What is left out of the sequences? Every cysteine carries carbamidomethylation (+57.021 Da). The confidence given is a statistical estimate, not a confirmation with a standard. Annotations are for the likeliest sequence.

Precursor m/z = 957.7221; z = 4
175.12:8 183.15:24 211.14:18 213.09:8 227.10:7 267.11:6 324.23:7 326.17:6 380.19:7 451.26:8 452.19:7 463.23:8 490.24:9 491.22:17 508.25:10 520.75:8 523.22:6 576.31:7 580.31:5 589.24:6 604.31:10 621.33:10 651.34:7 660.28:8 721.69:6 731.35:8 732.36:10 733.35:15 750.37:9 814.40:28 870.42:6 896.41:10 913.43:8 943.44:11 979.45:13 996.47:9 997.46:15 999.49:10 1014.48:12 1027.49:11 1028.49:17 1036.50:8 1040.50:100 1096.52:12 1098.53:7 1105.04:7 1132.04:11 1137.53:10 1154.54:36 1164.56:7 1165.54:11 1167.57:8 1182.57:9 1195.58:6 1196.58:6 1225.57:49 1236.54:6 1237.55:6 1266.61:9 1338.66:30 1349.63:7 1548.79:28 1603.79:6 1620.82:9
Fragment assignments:
| m/z | ion |
|---|---|
| 1040.50 | y8+ |
| 1225.57 | y10+ |
| 1154.54 | y9+ |
| 1338.66 | y11+ |
| 814.40 | y6+ |
| 1548.79 | y13+ |
| 183.15 | internal-PI-CO |
| 211.14 | internal-PI |
| 491.22 | b4-NH3+ |
| 733.35 | b6-NH3+ |
| 997.46 | b8-NH3+ |
| 1014.48 | b8+ |
| 1096.52 | b20-NH3++ |
| 1165.54 | b10-NH3+ |
| 943.44 | y7+ |
| 1132.04 | b21-NH3++ |
| 1027.49 | b19-H2O++ |
| 896.41 | b7-NH3+ |
| 604.31 | b5-NH3+ |
| 621.33 | b5+ |
| 732.36 | b6-H2O+ |
| 508.25 | b4+ |
| 1620.82 | b14+ |
| 1266.61 | y23-NH3++ |
| 1182.57 | b10+ |
| 750.37 | b6+ |
| 996.47 | b8-H2O+ |
| 490.24 | b4-H2O+ |
| 451.26 | y3+ |
| 175.12 | y1+ |
| 1036.50 | b19++ |
| 213.09 | internal-PD |
| 913.43 | b7+ |
| 520.75 | y8++ |
| 576.31 | internal-PDIIH |
| 1105.04 | b20++ |
| 324.23 | internal-PII |
| 227.10 | internal-PE |
| 1164.56 | b10-H2O+ |
| 651.34 | y5+ |
| 380.19 | internal-LEH |
| 1603.79 | b14-NH3+ |
| 267.11 | internal-EH |
| 326.17 | internal-PDI |
| 580.31 | y4+ |
Top candidate: QLEHIEYTPAPDIIHEGAGHAPIIANPEYAEYLR
P(correct): 0.99
Mods: none
Calculated monoisotopic mass: 3826.8955 Da
Precursor mass error: -9.4 ppm
Intensity explained: 81%
Bonds covered: 20 of 33
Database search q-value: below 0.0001
Taxon: Flavobacterium johnsoniae
Order not fixed by the main ion series: Q1-H4, P9-A10, P11-I14, H15-G19, P22-I23, Y32-L33

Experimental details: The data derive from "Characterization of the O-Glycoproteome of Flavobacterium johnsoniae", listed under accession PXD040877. The origin of the sample is Flavobacterium johnsoniae UW101. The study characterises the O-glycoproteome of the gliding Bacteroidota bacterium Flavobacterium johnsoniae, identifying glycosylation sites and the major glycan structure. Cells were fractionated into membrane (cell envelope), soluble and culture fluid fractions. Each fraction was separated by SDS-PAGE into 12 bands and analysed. Sample details: strain: UW101; material: soluble fraction; extract: SDS-PAGE gel bands, trypsin digest. For digestion, trypsin was used. The measurements were made on Orbitrap Fusion Lumos.